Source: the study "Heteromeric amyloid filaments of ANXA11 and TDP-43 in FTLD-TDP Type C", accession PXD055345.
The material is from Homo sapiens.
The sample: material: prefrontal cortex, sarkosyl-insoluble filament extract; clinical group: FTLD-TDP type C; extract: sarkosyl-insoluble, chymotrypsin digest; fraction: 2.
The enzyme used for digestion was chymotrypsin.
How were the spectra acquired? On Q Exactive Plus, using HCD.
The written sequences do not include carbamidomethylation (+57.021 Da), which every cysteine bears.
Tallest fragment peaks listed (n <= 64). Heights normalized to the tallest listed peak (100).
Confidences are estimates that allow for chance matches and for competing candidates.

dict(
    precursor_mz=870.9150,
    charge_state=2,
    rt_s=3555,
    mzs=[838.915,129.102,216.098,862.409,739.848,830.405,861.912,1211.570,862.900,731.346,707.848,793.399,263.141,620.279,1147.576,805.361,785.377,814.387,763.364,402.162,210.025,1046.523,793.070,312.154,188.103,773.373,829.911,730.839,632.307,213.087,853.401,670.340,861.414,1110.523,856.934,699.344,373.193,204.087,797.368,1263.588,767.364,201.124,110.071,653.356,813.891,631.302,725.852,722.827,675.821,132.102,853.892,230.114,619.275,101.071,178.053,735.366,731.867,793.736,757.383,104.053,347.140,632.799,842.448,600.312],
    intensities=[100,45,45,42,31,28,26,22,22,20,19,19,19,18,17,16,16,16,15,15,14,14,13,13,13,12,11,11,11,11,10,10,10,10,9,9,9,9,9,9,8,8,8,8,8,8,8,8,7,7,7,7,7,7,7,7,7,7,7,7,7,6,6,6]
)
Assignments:
| m/z | ion |
|---|---|
| 132.102 | y1 +L |
| 263.141 | y2 +M |
| 1110.523 | y9 |
| 1211.570 | y10 +T |
| 670.340 | y11++ +K |
| 763.364 | y13++ +GE |
| 813.891 | y14++ +T |
| 216.098 | b2 +NT |
| 402.162 | b4 +GE |
| 631.302 | b6 +KT |
| 1263.588 | b11 |
| 632.307 | b11++ |
| 675.821 | b12++ +S |
| 739.848 | b13++ +Q |
| 805.361 | b14++ +M |
| 1046.523 | y9-CH4SO |
| 1147.576 | y10-CH4SO |
| 725.852 | y12-H2O++ |
| 730.839 | b13-H2O++ |
| 731.346 | b13-NH3++ |
| 188.103 | a2 |
| 838.915 | precursor-CH4SO++ |
| 861.912 | precursor-H2O++ |
| 862.409 | precursor-NH3++ |
| 347.140 | int. SQM |
| 101.071 | Imm-Q |
| 104.053 | Imm-M |
Possible sequences:
#1 NTGEKTTM[Oxidation]RDLSQML (0.99)
Molecular formula: C69H121N21O27S2
Precursor mass error: -1.6 ppm
Cleavages seen: 9 of 14
Protein: Syntaxin-binding protein 1 (STXBP1, P61764)
Organism: Homo sapiens
Termini: one end was not made by the enzyme
Residues whose order the peaks leave open: G3-E4, T7-L11